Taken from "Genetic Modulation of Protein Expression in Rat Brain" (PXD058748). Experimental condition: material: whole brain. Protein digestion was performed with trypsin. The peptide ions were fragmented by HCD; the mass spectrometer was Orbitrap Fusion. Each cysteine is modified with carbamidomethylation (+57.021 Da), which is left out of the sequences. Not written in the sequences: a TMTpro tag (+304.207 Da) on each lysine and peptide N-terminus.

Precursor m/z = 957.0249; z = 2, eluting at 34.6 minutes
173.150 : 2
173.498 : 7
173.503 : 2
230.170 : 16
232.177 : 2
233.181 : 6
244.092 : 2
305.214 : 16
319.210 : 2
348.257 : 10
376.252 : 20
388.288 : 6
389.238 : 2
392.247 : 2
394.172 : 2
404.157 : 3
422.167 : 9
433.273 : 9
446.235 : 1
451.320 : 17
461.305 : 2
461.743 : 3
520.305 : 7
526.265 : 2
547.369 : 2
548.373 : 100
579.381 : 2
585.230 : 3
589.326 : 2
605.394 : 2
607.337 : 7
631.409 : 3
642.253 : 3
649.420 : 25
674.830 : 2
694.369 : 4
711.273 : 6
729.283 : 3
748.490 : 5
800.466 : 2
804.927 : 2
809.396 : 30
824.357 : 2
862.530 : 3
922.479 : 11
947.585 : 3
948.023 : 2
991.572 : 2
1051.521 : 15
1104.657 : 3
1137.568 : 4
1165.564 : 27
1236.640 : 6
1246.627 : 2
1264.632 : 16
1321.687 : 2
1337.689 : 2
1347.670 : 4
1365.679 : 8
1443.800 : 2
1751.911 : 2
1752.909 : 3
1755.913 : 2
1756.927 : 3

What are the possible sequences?
  AGSSSDLENVTPK - high

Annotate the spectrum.
244.092 internal EN; 305.214 intact tag; 348.257 a1; 376.252 b1; 433.273 b2; 451.320 y1; 520.305 b3; 548.373 y2; 589.326 b4-H2O; 607.337 b4; 631.409 y3-H2O; 649.420 y3; 694.369 b5; 748.490 y4; 809.396 b6; 862.530 y5; 922.479 b7; 948.023 precursor-H2O 2+; 991.572 y6; 1051.521 b8; 1104.657 y7; 1137.568 a9; 1165.564 b9; 1236.640 a10; 1246.627 b10-H2O; 1264.632 b10; 1337.689 a11; 1347.670 b11-H2O; 1365.679 b11

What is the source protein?
Synaptotagmin-4 (Syt4, P50232), residues 112 to 124.

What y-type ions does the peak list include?
y1, y2, y3, y4, y5, y6 and y7.